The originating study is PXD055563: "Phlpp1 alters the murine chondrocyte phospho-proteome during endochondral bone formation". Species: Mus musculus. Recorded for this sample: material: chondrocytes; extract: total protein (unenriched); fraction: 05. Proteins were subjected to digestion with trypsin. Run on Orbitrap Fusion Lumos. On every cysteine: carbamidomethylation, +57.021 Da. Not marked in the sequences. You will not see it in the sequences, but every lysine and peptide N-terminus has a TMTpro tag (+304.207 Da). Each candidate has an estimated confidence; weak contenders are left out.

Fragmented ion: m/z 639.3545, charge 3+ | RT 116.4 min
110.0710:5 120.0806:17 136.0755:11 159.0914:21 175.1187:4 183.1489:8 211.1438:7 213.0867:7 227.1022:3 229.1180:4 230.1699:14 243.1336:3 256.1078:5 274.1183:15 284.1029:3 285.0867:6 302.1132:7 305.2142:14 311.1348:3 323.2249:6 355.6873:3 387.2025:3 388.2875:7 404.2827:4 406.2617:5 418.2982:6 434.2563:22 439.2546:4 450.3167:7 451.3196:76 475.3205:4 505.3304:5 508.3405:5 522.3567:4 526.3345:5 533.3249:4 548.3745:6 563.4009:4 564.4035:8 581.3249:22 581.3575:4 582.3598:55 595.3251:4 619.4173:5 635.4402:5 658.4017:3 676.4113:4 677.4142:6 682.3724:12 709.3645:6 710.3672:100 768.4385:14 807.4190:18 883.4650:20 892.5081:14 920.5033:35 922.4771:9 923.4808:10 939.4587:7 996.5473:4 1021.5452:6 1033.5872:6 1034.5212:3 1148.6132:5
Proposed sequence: EFEPLLN[+0.9840]WMK - 99%
Calculated monoisotopic mass: 1915.0411 Da
Precursor mass error: +0.3 ppm
Matched intensity: 70%
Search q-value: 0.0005
Species: Mus musculus
Observed mass: 1915.042 Da
Fragment assignments:
120.0806 → immonium F
159.0914 → immonium W
183.1489 → int(PL-CO)
211.1438 → int(PL)
227.1022 → int(EP)
229.1180 → int(LN[+0.9840])
274.1183 → int(N[+0.9840]W-CO)
302.1132 → int(N[+0.9840]W)
305.2142 → tag ion
406.2617 → a_1
434.2563 → b_1
439.2546 → int(PLLN[+0.9840])
451.3196 → y_1
581.3249 → b_2
582.3598 → y_2
682.3724 → a_3
710.3672 → b_3
768.4385 → y_3
807.4190 → b_4
883.4650 → y_4
892.5081 → a_5
920.5033 → b_5
996.5473 → y_5
1033.5872 → b_6
1148.6132 → b_7